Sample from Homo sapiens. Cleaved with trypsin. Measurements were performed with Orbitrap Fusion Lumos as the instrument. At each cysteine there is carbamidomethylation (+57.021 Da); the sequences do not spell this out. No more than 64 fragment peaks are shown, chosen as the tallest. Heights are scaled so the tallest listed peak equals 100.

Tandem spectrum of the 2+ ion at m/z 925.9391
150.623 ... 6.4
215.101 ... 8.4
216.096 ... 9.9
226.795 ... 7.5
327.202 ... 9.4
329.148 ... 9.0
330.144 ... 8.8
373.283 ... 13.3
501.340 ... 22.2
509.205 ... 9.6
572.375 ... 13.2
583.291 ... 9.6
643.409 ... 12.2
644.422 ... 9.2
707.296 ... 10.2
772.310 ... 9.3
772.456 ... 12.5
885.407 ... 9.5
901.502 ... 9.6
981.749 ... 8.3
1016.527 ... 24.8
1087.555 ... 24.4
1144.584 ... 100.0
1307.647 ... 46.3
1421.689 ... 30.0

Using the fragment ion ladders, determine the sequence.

With m/z 925.9391 and charge 2+, the precursor has a neutral mass of 1849.864 Da.

For the y series, read from the C-terminus and start from water plus a proton (19.018):
y(n) 373.283: +354.265 = a gap (residues unknown)
y(n) 501.340: +128.057 = a gap (could be Q, or A + G, in either order)
y(n) 572.375: +71.035 = A
y(n) 643.409: +71.034 = A
y(n) 772.456: +129.047 = E
y(n) 901.502: +129.046 = E
y(n) 1016.527: +115.025 = D
y(n) 1087.555: +71.028 = A
y(n) 1144.584: +57.029 = G
y(n) 1307.647: +163.063 = Y
y(n) 1421.689: +114.042 = N
Difference between MH+ and the last y ion: 429.18 = a gap (residues unknown)

Reading from the N-terminal end, the b series starts at a proton (1.007):
b2 215.101: +214.094 = a gap (could be D + V, in either order)
b3 329.148: +114.047 = N
b(n) 707.296: +378.148 = a gap (residues unknown)

Given the precursor mass, the b ion at 329.148 and the y ion at 1421.689 break bonds that are 101.04 apart: T

What the steps support is (214.094 Da)NTNYGADEEAA(128.057 Da)(354.265 Da); they leave the rest open.

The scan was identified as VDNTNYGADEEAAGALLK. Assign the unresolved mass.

VD accounts for the 214.094 gap (calc. 214.095).
GA accounts for the 128.057 gap (calc. 128.059).
LLK accounts for the 354.265 gap (calc. 354.263).
Peptide mass: 1849.869 Da (calculated).

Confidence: 99%
Marked peaks:
373.283,y3
501.340,y5
572.375,y6
643.409,y7
772.456,y8
901.502,y9
1016.527,y10
1087.555,y11
1144.584,y12
1307.647,y13
1421.689,y14
215.101,b2
329.148,b3
707.296,b6
216.096,int(NT)